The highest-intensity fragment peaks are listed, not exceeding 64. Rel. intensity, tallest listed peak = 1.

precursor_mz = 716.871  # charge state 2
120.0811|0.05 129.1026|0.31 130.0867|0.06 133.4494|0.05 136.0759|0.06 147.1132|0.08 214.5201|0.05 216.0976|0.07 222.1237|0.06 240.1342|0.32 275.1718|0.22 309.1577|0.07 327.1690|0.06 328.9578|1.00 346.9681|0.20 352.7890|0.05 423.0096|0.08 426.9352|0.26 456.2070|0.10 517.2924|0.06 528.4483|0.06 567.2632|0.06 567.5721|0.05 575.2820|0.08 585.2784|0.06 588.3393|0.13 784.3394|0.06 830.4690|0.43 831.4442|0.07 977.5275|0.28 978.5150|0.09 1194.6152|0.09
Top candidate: (-17.03)-QKSEFLEALEGAK (prob. 0.99)
Modified residues: cyclisation to pyroglutamate on the N-terminus
Chemical formula: C64H101N15O22
Calculated monoisotopic mass: 1431.7246 Da
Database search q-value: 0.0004
Residues whose order the peaks leave open: Q1-K2, L6-E7, L9-E10, G11-A12
Matched peaks: 120.08: imm. F, 129.10: y1-H2O, 130.09: y1-NH3, 147.11: y1, 222.12: b2-H2O, 240.13: b2, 275.17: y3, 309.16: b3-H2O, 327.17: b3, 456.21: b4, 517.29: y5, 585.28: b5-H2O, 588.34: y6, 830.47: y8, 977.53: y9

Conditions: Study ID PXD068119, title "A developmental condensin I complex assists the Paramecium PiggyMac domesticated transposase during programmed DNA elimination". The specimen is from Paramecium tetraurelia. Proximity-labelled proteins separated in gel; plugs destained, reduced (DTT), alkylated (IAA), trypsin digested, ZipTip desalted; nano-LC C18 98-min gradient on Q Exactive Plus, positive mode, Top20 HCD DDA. Protease: trypsin.